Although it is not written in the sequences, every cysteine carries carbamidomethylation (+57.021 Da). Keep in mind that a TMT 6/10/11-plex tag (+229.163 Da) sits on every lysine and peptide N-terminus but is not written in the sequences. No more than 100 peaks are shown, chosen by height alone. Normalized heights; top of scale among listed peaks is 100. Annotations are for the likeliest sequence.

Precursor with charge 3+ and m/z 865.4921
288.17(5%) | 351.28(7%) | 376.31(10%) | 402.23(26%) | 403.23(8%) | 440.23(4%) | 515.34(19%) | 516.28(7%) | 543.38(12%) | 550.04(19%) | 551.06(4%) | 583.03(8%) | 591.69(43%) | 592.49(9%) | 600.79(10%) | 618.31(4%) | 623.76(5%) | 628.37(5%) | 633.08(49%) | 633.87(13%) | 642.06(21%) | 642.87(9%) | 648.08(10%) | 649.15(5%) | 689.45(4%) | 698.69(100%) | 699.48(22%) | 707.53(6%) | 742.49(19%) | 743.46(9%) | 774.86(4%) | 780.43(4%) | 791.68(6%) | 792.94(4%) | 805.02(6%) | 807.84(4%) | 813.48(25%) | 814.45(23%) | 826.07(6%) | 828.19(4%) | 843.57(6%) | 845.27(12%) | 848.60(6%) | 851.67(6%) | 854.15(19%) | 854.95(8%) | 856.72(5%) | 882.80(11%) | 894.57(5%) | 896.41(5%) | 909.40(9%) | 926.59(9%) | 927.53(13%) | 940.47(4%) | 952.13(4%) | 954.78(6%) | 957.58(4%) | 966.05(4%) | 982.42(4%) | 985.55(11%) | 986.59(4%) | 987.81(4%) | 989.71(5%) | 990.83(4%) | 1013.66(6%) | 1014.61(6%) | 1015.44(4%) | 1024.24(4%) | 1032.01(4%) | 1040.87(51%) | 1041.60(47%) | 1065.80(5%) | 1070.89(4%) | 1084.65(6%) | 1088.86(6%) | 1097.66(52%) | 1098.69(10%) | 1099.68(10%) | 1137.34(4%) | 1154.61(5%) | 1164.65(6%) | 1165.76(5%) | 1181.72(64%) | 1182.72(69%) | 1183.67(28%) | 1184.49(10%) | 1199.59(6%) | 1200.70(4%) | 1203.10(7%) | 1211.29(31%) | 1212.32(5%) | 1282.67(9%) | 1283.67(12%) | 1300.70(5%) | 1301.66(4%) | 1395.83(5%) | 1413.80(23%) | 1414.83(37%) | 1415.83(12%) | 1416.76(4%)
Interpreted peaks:
698.69,y13 2+
1181.72,y11
1040.87,b18 2+
591.69,y11 2+
402.23,y3
813.48,y7
1413.80,b11
854.15,y16-H2O 2+
515.34,y4
742.49,y6
550.04,b8 2+
543.38,b3
1283.67,b10-NH3
985.55,b7
648.08,y12 2+
1282.67,b10-H2O
743.46,y6 isotope
926.59,y8
403.23,y3 isotope
516.28,y4 isotope
1164.65,y11-NH3
1013.66,y9
707.53,b11 2+
1084.65,y10
1199.59,b9
1300.70,b10
1165.76,y11-NH3 isotope
1395.83,y13
288.17,y2
628.37,y5
1301.66,b10 isotope
1200.70,b9 isotope
986.59,b7 isotope
Peptide matches:
#1 LSLPDN[Deamidated]DLTTLPASIANLINLR, probable
Molecular formula: C112[13C]4H197N28[15N]O37
Theoretical neutral mass: 2593.4530 Da
Precursor error: +0.6 ppm
Cleavages seen: 15 of 21
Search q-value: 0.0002
From protein: Erbin (ERBIN, Q96RT1)
Protein positions: 74-95
Protein's organism: Homo sapiens
Neutral mass: 2593.454 Da

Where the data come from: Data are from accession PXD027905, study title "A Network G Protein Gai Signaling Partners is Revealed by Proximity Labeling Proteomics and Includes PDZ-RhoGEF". The sample was sourced from Homo sapiens. Reduction with DTT, chloroacetamide alkylation, trypsin digestion, C18 desalting, TMT10plex labeling, pooled, high-pH reversed-phase fractionation into 8 fractions; nano-LC C18 50 cm, Orbitrap Fusion, multinotch SPS-MS3 quantitation. Protein cleavage by trypsin. Instrument: Orbitrap Fusion, CID. Fragment tolerance: 0.5 m/z.